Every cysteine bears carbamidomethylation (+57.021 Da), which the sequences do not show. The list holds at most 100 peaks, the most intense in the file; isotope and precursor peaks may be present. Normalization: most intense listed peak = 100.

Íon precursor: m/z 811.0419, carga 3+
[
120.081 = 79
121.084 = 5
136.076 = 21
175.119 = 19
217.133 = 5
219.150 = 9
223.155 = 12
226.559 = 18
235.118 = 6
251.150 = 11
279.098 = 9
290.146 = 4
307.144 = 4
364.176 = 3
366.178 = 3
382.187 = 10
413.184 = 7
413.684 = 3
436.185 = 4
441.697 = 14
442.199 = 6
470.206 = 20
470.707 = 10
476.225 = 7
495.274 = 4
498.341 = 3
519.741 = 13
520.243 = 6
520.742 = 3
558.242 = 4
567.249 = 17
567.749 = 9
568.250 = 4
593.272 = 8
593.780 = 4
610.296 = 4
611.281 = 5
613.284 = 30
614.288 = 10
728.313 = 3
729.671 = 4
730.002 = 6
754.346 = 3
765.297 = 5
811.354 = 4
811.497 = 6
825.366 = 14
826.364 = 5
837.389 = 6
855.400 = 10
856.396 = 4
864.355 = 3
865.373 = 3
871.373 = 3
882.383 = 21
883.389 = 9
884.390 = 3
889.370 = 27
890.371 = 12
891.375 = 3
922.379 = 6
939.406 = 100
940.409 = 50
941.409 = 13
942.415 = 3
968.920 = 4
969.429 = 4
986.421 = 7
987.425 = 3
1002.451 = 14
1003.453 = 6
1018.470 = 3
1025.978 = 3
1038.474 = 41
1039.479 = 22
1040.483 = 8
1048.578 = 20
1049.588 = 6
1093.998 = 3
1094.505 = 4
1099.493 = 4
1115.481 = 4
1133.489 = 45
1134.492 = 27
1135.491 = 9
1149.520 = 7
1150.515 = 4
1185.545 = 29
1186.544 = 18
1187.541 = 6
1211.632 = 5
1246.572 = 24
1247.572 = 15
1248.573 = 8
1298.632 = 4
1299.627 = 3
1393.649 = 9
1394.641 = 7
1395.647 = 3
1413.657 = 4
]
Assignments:
m/z 939.406: y8
m/z 120.081: imm. F
m/z 940.409: y8 isotope
m/z 1133.489: b10
m/z 1038.474: y9
m/z 613.284: y4
m/z 1185.545: y10
m/z 1134.492: b10 isotope
m/z 1246.572: b11
m/z 1039.479: y9 isotope
m/z 882.383: y7
m/z 136.076: imm. Y
m/z 470.206: y8 2+
m/z 175.119: y1
m/z 1186.544: y10 isotope
m/z 567.249: b10 2+
m/z 1247.572: b11 isotope
m/z 825.366: y6
m/z 441.697: y7 2+
m/z 519.741: y9 2+
m/z 941.409: y8 2nd isotope
m/z 223.155: internal-HI-CO
m/z 251.150: internal-HI
m/z 382.187: b3
m/z 614.288: y4 isotope
m/z 470.707: y8 2+ isotope
m/z 855.400: b8
m/z 883.389: y7 isotope
m/z 1135.491: b10 2nd isotope
m/z 1393.649: b12
m/z 567.749: b10 2+ isotope
m/z 279.098: internal-YD
m/z 1248.573: b11 2nd isotope
m/z 1040.483: y9 2nd isotope
m/z 593.272: y10 2+
m/z 476.225: y3
m/z 413.184: y6 2+
m/z 1394.641: b12 isotope
m/z 837.389: b8-H2O
m/z 520.243: y9 2+ isotope
m/z 235.118: internal-PH
m/z 442.199: y7 2+ isotope
m/z 730.002: y19 3+ isotope
m/z 1187.541: y10 2nd isotope
m/z 922.379: y8-NH3
m/z 121.084: imm. F isotope
m/z 826.364: y6 isotope
m/z 217.133: a2
m/z 1094.505: y19 2+ isotope
m/z 1413.657: y12
m/z 290.146: y2
m/z 1115.481: b10-H2O
m/z 729.671: y19 3+
m/z 610.296: b5
m/z 307.144: y4 2+
m/z 1298.632: y11
m/z 568.250: b10 2+ 2nd isotope
m/z 495.274: b4
m/z 969.429: y17 2+ isotope
m/z 856.396: b8 isotope
m/z 558.242: b10-H2O 2+
m/z 968.920: y17 2+
m/z 413.684: y6 2+ isotope
m/z 364.176: b3-H2O
m/z 366.178: internal-HID
m/z 942.415: y8 3rd isotope
m/z 1018.470: b9
m/z 1093.998: y19 2+
m/z 754.346: b7
m/z 728.313: y5
m/z 1299.627: y11 isotope
m/z 1395.647: b12 2nd isotope
m/z 884.390: y7 2nd isotope
m/z 520.742: y9 2+ 2nd isotope
Candidates:
#1 FPHIDSGTYDIFVGGPDHWDR, 99%
PTMs: none; Molecular formula: C112H151N29O33; Theoretical neutral mass: 2430.1029 Da; Error: +0.4 ppm; Share of listed intensity explained: 83%; Backbone bonds with an ion: 18 of 20; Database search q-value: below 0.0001; Source protein: Fervidolysin (fls, Q93LQ6); Location: 518-538; Observed mass: 2430.104 Da; Order taken from the database: F1-P2, S6-G7

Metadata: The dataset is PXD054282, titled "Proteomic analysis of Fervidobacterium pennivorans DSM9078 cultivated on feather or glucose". Species sampled: Fervidobacterium pennivorans DSM 9078. Sample conditions: strain: DSM 9078; genome: CP003260. Protein cleavage by trypsin. The instrument was Orbitrap Exploris 480.